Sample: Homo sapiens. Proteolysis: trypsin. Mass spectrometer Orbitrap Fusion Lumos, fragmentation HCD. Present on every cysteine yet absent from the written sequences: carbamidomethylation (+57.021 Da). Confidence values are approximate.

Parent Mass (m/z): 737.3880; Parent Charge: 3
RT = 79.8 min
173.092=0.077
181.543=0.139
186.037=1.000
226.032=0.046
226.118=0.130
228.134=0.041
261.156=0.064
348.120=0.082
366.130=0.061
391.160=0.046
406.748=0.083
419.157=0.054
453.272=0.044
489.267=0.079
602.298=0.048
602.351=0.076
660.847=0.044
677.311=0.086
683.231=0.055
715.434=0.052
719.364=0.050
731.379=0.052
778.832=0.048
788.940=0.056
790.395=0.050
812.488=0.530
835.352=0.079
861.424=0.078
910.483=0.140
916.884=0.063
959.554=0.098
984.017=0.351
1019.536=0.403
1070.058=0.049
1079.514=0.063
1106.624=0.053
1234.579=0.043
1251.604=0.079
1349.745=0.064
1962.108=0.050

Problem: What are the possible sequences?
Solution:
- ATAFNEQVDKFFPLIEVNK (almost certain)

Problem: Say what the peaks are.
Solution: 261.156 = y(2), 489.267 = y(4), 602.351 = y(5), 715.434 = y(6), 812.488 = y(7), 406.748 = y(7)^2+, 959.554 = y(8), 1106.624 = y(9), 1349.745 = y(11), 788.940 = y(13)^2+, 910.483 = y(15)^2+, 984.017 = y(16)^2+, 1019.536 = y(17)^2+, 1070.058 = y(18)^2+, 173.092 = b(2), 1251.604 = b(11), 226.118 = b(3)-H2O, 1234.579 = b(11)-NH3, 731.379 = prec-H2O^3+, 228.134 = internal QV, 391.160 = internal FNE, 453.272 = internal PLIE

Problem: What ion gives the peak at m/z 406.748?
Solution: Peak at m/z 406.748, assigned y(7)^2+: the last 7 residues (PLIEVNK), charge 2+.

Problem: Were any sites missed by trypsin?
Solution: 1, namely after K10.

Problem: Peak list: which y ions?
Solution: y2, y4, y5, y6, y7, y8, y9, y11, y13, y15, y16, y17 and y18.

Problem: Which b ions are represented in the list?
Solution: b2 and b11.